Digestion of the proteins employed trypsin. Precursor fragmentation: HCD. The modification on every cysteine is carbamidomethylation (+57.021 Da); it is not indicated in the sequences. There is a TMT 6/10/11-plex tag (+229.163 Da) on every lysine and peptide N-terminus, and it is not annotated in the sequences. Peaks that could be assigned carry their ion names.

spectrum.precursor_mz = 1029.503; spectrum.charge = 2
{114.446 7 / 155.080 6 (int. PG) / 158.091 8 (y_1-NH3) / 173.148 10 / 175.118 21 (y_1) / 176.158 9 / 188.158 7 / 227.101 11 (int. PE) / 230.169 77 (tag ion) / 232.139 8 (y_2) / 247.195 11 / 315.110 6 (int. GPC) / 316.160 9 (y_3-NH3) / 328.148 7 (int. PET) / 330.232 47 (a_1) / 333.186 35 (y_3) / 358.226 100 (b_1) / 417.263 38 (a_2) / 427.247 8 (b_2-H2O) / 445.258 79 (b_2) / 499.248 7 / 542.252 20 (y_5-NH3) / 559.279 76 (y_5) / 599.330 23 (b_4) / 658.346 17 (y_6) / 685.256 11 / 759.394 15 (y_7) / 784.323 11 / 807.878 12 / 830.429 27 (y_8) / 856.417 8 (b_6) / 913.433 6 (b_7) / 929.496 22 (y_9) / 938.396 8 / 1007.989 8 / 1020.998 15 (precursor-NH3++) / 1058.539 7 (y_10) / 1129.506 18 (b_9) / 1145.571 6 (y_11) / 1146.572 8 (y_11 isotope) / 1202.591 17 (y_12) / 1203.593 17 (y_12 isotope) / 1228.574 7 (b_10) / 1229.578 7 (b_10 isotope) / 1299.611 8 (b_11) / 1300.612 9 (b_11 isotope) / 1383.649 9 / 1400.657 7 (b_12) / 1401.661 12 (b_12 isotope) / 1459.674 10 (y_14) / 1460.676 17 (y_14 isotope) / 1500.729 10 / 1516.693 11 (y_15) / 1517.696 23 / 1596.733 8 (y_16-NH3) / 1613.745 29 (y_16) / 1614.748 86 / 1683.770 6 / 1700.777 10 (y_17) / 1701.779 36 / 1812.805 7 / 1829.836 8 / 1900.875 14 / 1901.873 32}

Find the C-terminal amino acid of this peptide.
R, that is, arginine.

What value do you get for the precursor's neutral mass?
Taking the proton mass 1.00728 off the m/z and then multiplying by 2 gives 2056.991 Da.

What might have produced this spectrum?
QSPGPCGSEVATVPETGR 99%